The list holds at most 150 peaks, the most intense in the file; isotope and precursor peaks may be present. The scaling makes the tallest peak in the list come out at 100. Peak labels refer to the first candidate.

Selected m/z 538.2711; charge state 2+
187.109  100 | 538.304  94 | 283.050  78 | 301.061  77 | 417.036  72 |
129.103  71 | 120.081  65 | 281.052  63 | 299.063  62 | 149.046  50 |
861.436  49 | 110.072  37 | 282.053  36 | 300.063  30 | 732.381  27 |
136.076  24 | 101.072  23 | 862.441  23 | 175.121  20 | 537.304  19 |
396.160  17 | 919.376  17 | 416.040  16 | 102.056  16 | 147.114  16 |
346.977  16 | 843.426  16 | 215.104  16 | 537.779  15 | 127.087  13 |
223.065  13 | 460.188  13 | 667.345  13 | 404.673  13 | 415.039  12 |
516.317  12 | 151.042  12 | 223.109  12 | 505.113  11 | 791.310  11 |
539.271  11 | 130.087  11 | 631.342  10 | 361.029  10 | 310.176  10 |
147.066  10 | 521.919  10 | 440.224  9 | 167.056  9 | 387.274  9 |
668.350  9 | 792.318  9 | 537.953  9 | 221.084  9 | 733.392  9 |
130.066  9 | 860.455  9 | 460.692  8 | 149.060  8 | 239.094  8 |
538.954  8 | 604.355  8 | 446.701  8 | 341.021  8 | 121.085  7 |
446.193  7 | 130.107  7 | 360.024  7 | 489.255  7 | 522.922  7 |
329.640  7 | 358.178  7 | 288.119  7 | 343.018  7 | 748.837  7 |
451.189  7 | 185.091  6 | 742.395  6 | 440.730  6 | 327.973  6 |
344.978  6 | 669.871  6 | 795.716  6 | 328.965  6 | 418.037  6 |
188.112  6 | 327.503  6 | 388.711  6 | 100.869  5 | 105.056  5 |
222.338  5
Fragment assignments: y_1 175.121; y_3 387.274; y_4 516.317; y_5 631.342; y_7 861.436; b_2 215.104; y_7-H2O 843.426; a_2 187.109; immonium E 102.056; a_2 M+1 188.112; y_7 M+1 862.441
Sequence: DVETN[Deamidated]ELVR (0.90)
Mods: deamidation on N5; Molecular formula: C44H74N12O19; Monoisotopic mass: 1074.5193 Da; Mass error: +7.7 ppm; Intensity explained: 16%; Cleavages seen: 5 of 8; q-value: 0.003; From protein: Glycerol-3-phosphate dehydrogenase, mitochondrial (GUT2, P32191); Organism: Saccharomyces cerevisiae; Neutral mass: 1074.528 Da; Residues whose order the peaks leave open: D1-V2, E3-T4, L7-V8

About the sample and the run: Biological source: Saccharomyces cerevisiae. Sample conditions: material: mitochondria; genotype: wild type; method: Orbitrap Exploris 480, DDA positive mode. Enzyme used for proteolysis: trypsin. Fragmented by HCD.